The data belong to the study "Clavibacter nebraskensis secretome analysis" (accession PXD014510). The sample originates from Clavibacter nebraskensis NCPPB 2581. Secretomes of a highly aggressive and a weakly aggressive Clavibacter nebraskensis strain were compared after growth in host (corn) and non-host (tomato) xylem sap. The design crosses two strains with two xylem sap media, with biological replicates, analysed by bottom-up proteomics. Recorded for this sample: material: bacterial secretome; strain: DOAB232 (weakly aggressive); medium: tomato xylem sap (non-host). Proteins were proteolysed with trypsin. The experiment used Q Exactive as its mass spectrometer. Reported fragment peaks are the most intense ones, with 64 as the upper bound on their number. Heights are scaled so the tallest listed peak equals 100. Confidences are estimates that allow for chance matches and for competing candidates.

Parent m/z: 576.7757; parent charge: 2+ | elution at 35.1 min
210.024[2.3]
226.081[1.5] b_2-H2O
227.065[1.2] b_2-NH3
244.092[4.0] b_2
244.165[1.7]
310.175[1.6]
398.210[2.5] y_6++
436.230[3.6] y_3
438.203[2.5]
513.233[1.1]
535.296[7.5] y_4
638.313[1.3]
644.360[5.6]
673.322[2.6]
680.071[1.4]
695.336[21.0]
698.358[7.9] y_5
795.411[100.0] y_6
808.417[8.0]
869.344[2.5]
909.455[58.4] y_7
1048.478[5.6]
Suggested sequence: DQNPYVNFR
Match confidence: 99%
Theoretical neutral mass: 1151.5360 Da
Error: +0.8 ppm
Protein: Levansucrase (sacB, A0AAI9EJJ2)
Position in protein: 265-273
Order taken from the database: D1-Q2, N7-R9